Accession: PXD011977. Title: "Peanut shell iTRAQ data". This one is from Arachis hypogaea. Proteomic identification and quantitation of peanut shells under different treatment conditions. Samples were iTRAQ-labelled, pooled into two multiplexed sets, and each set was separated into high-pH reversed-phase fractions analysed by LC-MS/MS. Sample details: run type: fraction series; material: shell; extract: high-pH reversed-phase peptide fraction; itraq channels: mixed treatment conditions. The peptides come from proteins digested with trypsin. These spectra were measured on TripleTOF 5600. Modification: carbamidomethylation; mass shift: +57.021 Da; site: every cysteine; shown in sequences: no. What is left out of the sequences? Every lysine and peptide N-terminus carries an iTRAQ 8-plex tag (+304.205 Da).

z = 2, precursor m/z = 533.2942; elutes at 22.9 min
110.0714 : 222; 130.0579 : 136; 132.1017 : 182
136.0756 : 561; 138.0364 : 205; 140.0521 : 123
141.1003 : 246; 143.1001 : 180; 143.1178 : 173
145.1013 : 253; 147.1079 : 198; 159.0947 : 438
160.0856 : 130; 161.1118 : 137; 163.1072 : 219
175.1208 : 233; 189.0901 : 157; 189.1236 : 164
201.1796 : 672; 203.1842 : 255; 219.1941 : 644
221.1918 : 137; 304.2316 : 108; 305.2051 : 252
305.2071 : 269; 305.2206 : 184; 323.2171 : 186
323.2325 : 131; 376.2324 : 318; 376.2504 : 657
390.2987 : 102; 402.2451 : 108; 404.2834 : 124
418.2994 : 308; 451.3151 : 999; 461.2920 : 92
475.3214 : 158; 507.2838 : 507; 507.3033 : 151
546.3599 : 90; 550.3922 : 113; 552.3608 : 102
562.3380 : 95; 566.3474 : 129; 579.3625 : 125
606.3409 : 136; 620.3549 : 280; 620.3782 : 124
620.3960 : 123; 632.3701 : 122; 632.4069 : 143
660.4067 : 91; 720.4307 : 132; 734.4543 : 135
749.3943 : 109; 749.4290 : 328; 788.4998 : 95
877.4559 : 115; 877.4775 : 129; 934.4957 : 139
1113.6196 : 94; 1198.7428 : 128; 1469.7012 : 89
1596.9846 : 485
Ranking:
- AMLEQGI 45%
- AMLEQGL 45%
Precursor neutral mass: 1064.574 Da
Fragment assignments for the leading candidate:
132.1017  y1
189.1236  y2
376.2504  b1
507.2838  b2
620.3782  b3
749.4290  b4
877.4775  b5
934.4957  b6